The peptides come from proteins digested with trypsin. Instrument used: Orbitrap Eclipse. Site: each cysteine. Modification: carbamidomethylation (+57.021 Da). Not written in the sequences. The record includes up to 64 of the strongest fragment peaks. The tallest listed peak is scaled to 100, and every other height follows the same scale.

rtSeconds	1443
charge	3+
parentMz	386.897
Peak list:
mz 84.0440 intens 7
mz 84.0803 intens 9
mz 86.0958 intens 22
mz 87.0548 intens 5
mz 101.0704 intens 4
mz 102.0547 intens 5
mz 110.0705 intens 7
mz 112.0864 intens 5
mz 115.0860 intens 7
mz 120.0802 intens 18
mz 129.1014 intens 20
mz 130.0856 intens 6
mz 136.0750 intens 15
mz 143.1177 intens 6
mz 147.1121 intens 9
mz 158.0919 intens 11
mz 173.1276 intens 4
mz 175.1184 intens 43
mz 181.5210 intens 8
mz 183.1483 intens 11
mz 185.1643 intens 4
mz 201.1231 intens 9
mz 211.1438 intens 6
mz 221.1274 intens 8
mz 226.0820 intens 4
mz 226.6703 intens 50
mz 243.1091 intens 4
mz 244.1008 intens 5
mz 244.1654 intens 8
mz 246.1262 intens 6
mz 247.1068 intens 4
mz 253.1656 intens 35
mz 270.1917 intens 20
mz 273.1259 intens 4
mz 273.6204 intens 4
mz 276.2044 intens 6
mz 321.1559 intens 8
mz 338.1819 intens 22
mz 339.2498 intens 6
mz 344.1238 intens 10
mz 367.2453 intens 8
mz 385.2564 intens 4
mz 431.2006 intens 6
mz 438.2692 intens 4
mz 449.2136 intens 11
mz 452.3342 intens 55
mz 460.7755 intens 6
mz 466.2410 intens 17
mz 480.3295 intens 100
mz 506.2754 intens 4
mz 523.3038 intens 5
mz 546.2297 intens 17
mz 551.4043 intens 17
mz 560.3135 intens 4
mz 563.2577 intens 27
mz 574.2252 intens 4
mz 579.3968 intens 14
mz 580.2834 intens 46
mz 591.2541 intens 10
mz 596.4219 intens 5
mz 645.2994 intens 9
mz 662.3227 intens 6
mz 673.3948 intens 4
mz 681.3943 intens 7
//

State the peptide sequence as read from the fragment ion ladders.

Precursor at m/z 386.897 and 3+, hence neutral mass 1157.669 Da.

Reading the y ions from the C-terminus, with water plus a proton (19.018) as the start:
y1 175.1184: +156.1006 = R
y2 338.1819: +163.0635 = Y
y3 466.2410: +128.0591 = Q
y4 580.2834: +114.0424 = N
How far from the last y ion to MH+? 578.39 = an unread stretch

b series from the N-terminal end, starting value H+ (1.007):
b2 270.1917: +269.1844 = a gap, perhaps L/I + R
b3 367.2453: +97.0536 = P
b4 480.3295: +113.0842 = L/I
b5 579.3968: +99.0673 = V

Result: [269.1844]PLVNQYR, incomplete where a mass is shown. L = Leu or Ile.

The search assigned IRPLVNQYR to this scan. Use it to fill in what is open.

Gap 269.1844 -> IR (269.185)
Total: 1157.667 Da calculated, 1157.669 Da from the precursor.

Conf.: 0.99
Matched peaks: 480.3295 [b4]; 452.3342 [a4]; 580.2834 [y4]; 175.1184 [y1]; 253.1656 [b2-NH3]; 563.2577 [y4-NH3]; 338.1819 [y2]; 86.0958 [immonium L/I]; 270.1917 [b2]; 551.4043 [a5]; 466.2410 [y3]; 136.0750 [immonium Y]; 579.3968 [b5]; 158.0919 [y1-NH3]; 449.2136 [y3-NH3]; 183.1483 [internal PL-CO]; 367.2453 [b3]; 321.1559 [y2-NH3]; 84.0440 [immonium Q-NH3]; 211.1438 [internal PL]; 339.2498 [a3]; 662.3227 [y5-NH3]; 523.3038 [y8 2+]; 112.0864 [immonium R-NH3]; 87.0548 [immonium N]; 101.0704 [immonium Q]; 243.1091 [internal NQ]